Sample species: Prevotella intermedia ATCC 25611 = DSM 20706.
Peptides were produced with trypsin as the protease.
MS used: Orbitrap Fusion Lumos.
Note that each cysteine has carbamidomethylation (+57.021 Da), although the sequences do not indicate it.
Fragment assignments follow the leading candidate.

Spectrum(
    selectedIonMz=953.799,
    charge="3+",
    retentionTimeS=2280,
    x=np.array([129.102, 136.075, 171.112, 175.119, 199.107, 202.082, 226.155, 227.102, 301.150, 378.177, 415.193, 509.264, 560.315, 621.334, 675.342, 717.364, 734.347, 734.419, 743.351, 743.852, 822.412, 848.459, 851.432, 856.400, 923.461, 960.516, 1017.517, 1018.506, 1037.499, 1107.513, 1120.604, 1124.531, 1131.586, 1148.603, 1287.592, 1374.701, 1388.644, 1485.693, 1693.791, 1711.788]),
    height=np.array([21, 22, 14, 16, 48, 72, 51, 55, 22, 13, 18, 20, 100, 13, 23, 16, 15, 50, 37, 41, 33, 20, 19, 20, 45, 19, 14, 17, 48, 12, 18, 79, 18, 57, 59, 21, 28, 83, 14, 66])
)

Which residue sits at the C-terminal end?
Arginine, R.

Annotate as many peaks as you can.
136.075: imm Y, 171.112: internal GI, 175.119: y(1), 199.107: internal PT, 202.082: b(2), 226.155: internal PK, 227.102: internal PE, 301.150: b(3), 415.193: b(4), 560.315: y(6), 621.334: internal PKPNPS, 675.342: y(7), 734.347: y(14)-H2O^2+, 743.351: y(14)^2+, 743.852: y(14)^2+ isotope, 822.412: y(8), 851.432: b(8), 856.400: y(16)^2+, 923.461: y(9), 1017.517: b(10)-H2O, 1037.499: y(10), 1107.513: y(11)-NH3, 1120.604: a(11), 1124.531: y(11), 1131.586: b(11)-NH3, 1148.603: b(11), 1287.592: y(12), 1374.701: b(13), 1388.644: y(13), 1485.693: y(14), 1693.791: y(16)-H2O, 1711.788: y(16)

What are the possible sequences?
SNVNPKPNPSLPEPTYSNTFN(+0.98)GTGGIR
Match confidence: 99%